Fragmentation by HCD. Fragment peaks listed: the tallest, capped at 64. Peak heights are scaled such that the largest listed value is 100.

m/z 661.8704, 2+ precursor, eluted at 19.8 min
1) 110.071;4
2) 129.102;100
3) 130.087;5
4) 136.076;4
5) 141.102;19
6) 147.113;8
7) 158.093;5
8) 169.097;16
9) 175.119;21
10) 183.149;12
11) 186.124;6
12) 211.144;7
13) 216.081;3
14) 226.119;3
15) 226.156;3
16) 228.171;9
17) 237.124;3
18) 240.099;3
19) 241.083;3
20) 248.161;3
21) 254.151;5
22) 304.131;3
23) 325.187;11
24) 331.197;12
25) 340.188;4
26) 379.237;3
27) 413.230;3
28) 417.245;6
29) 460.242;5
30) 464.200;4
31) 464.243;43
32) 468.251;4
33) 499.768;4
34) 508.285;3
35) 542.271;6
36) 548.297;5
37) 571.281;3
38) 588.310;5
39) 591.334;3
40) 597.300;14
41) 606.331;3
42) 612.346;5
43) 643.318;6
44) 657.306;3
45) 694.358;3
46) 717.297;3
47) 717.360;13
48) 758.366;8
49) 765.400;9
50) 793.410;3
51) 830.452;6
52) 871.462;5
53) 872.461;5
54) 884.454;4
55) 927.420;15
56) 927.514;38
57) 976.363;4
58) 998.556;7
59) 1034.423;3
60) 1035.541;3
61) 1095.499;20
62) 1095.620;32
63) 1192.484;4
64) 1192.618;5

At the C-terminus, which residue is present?
K = lysine.

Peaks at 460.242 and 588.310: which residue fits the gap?
The distance between the peaks is 128.068, which fits the residue mass of glutamine (Q), 128.059.

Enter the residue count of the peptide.
The peptide has 12 residues.

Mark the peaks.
{"129.102": "y1-H2O", "130.087": "y1-NH3", "147.113": "y1", "211.144": "b2-NH3", "228.171": "b2", "331.197": "y3", "379.237": "b4-NH3", "460.242": "y4", "464.243": "y8²⁺", "499.768": "y9²⁺", "548.297": "y10²⁺", "571.281": "y5-NH3", "588.310": "y5", "612.346": "y11²⁺"}

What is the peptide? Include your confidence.
VKPAPIEQEPSK (0.99)

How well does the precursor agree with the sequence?
The calculated value is m/z 661.8694, and the resulting error is +1.6 ppm.

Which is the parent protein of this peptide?
Serine--tRNA ligase, cytoplasmic (SARS1, P49591), residues 471 to 482.